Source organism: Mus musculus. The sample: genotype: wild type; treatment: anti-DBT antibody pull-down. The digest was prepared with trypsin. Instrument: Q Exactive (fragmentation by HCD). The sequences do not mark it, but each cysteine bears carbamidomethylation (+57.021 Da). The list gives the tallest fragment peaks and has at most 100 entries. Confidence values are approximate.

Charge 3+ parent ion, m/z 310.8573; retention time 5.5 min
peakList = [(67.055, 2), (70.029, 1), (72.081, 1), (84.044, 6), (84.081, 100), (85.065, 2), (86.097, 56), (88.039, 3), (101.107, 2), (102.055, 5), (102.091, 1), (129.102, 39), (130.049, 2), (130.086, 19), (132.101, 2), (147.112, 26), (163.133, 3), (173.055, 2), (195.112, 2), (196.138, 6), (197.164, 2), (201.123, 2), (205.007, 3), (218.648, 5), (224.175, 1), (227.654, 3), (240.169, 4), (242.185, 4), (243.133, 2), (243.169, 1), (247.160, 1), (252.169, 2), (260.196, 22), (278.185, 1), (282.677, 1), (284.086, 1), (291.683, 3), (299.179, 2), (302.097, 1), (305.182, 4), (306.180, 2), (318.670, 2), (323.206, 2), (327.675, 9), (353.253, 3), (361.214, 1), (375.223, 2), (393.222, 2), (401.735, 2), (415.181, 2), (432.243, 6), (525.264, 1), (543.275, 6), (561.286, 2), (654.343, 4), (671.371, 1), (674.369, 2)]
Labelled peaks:
147.11 y(1)
260.20 y(2)
375.22 y(3)
432.24 y(4)
561.29 y(5)
674.37 y(6)
401.74 y(7)++
129.10 b(2)++
671.37 b(6)
130.09 y(1)-NH3
242.19 y(2)-H2O
243.17 y(2)-NH3
543.28 y(5)-H2O
393.22 y(7)-NH3++
240.17 b(2)-NH3
353.25 b(3)-NH3
654.34 b(6)-NH3
327.68 b(6)-NH3++
101.11 a(1)
305.18 prec-NH3+++
173.06 internal-GD
243.13 internal-LE
284.09 internal-EGD-H2O
302.10 internal-EGD
415.18 internal-LEGD
84.04 imm. E-H2O
84.08 imm. K-NH3
86.10 imm. L/I
88.04 imm. D
102.06 imm. E
Sequence: KKLEGDLK
Estimated probability: 0.99
Alternative assignments: none close
PTMs: none
Elemental formula: C41H75N11O13
Monoisotopic mass: 929.5546 Da
Precursor mass error: -4.8 ppm
Bond coverage: 7 of 7
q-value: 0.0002
Protein match: Myosin-11 (Myh11, O08638)
Position in protein: 1620-1627
Protein's organism: Mus musculus
Measured neutral mass: 929.550 Da
Order not fixed by the main ion series: none